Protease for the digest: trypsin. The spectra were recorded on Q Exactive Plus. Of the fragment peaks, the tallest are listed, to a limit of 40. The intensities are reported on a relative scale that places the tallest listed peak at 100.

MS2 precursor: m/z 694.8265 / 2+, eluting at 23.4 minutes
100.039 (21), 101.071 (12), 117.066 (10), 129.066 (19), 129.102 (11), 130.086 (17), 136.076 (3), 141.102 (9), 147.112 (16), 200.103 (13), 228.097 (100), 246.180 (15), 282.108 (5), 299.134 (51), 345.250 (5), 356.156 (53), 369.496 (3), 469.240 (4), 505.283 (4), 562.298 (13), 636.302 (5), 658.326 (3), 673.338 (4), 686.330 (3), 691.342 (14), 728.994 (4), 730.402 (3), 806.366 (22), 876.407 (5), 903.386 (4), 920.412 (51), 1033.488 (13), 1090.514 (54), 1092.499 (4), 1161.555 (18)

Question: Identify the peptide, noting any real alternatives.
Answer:
#1 (+42.01)-GQAGLNDEGC(+57.02)VVK [very high]

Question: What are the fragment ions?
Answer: 147.112 (y(1) +K), 246.180 (y(2) +V), 345.250 (y(3) +V), 505.283 (y(4) +C(+57.02)), 562.298 (y(5) +G), 691.342 (y(6) +E), 806.366 (y(7) +D), 920.412 (y(8) +N), 1033.488 (y(9) +L), 1090.514 (y(10) +G), 1161.555 (y(11) +A), 100.039 (b(1) +(+42.01)-G), 228.097 (b(2) +Q), 299.134 (b(3) +A), 356.156 (b(4) +G), 469.240 (b(5) +L), 129.102 (y(1)-H2O), 130.086 (y(1)-NH3), 673.338 (y(6)-H2O), 903.386 (y(8)-NH3), 636.302 (y(12)-H2O²⁺), 282.108 (b(3)-NH3), 200.103 (a(2)), 129.066 (internal AG), 101.071 (immonium Q)

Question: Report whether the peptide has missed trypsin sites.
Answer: None.